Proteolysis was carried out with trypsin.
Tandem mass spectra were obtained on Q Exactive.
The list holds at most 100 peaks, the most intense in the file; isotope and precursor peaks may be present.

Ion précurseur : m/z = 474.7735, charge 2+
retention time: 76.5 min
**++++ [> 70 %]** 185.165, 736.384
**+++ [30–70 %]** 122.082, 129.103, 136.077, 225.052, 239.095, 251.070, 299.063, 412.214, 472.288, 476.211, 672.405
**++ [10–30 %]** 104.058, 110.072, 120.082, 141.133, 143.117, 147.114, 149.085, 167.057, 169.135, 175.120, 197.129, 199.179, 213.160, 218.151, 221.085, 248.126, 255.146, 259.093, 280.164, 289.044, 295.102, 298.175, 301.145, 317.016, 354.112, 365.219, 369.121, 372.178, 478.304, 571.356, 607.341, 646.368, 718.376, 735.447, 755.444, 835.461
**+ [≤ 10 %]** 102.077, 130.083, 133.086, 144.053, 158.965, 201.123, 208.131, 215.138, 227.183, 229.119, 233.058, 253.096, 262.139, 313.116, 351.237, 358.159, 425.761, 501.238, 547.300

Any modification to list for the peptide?
Nope.

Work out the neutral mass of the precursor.
The m/z less the proton mass (1.00728), all multiplied by 2, is 947.532 Da.

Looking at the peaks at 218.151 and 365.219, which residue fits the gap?
The difference is 147.068, which corresponds to phenylalanine (F), residue mass 147.068.

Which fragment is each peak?
y1 (147.114), y2 (218.151), y3 (365.219), y4 (478.304), y5 (607.341), y6 (736.384), y7 (835.461), b2 (213.160), y1-18 (129.103), y2-17 (201.123), y6-18 (718.376), a2 (185.165), internal VEE (358.159), internal EEL (372.178), imm F (120.082)

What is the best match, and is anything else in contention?
1. LVEELFAK (secure)

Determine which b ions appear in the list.
b2.

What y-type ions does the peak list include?
y1, y2, y3, y4, y5, y6 and y7.

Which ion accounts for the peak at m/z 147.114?
The ion y1 accounts for m/z 147.114: the last residue (K), charge 1+.

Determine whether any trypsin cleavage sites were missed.
Missed sites: 0.